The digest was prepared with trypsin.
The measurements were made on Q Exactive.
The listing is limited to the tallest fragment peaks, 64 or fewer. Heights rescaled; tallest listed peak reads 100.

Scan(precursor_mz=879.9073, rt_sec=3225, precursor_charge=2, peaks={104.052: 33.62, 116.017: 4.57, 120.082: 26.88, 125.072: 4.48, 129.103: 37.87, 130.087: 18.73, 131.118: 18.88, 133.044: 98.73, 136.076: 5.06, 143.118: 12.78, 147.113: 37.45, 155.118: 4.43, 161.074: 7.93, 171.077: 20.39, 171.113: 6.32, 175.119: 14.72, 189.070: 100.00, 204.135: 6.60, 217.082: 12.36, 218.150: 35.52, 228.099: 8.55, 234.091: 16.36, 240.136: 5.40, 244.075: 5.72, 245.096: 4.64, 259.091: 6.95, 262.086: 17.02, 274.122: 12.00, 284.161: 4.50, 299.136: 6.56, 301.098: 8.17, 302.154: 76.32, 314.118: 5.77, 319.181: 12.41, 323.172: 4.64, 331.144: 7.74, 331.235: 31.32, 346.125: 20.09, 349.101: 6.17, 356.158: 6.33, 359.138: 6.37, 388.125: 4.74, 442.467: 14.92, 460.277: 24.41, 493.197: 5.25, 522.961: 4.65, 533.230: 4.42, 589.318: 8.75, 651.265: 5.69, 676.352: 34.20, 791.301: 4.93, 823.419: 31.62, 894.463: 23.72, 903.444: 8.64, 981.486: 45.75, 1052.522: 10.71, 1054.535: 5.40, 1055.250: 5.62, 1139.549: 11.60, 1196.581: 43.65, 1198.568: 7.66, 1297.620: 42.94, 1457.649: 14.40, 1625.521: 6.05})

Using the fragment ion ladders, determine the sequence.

The precursor has m/z 879.9073 and charge 2+, which gives a neutral mass of 1757.800 Da.

Here is the y series, read from the C-terminus and starting from water plus a proton (19.018):
y1 147.113: +128.095 = K
y2 218.150: +71.037 = A
y3 331.235: +113.085 = L/I
y4 460.277: +129.042 = E
y5 589.318: +129.041 = E
y6 676.352: +87.034 = S
y7 823.419: +147.067 = F
y8 894.463: +71.044 = A
y9 981.486: +87.023 = S
y10 1052.522: +71.036 = A
y11 1139.549: +87.027 = S
y12 1196.581: +57.032 = G
y13 1297.620: +101.039 = T
y14 1457.649: +160.029 = C(+57.02)
From the last y ion to the intact peptide (MH+): 301.16 = an unresolved gap

b ions: N-terminus first, starting mass one proton (1.007):
b2 189.070: +188.063 = a gap consistent with G + M, or S + T
b3 302.154: +113.084 = L/I

The steps fix <188.063>LC[Carbamidomethyl]TGSASAFSEELAK, where a mass stands for residues that they leave open. Mass does not tell L from I, so L stands for either.

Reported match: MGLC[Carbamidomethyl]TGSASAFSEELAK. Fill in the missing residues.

188.063 = MG (calculated 188.062)
Whole peptide: calculated 1757.796 Da, measured 1757.800.

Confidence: high
Labelled peaks: 104.052: immonium M | 120.082: immonium F | 129.103: y1-H2O | 130.087: y1-NH3 | 133.044: immonium C(cam) | 143.118: internal GL-CO | 147.113: y1 | 161.074: a2 | 171.113: internal GL | 189.070: b2 | 217.082: internal SE | 218.150: y2 | 234.091: internal C[Carbamidomethyl]T-CO | 244.075: internal C[Carbamidomethyl]T-H2O | 259.091: internal EE | 262.086: internal C[Carbamidomethyl]T | 274.122: internal LC[Carbamidomethyl] | 302.154: b3 | 331.144: internal GLC[Carbamidomethyl] | 331.235: y3 | 346.125: internal SEE | 460.277: y4 | 493.197: internal FSEE | 589.318: y5 | 676.352: y6 | 823.419: y7 | 894.463: y8 | 981.486: y9 | 1052.522: y10 | 1139.549: y11 | 1196.581: y12 | 1297.620: y13 | 1457.649: y14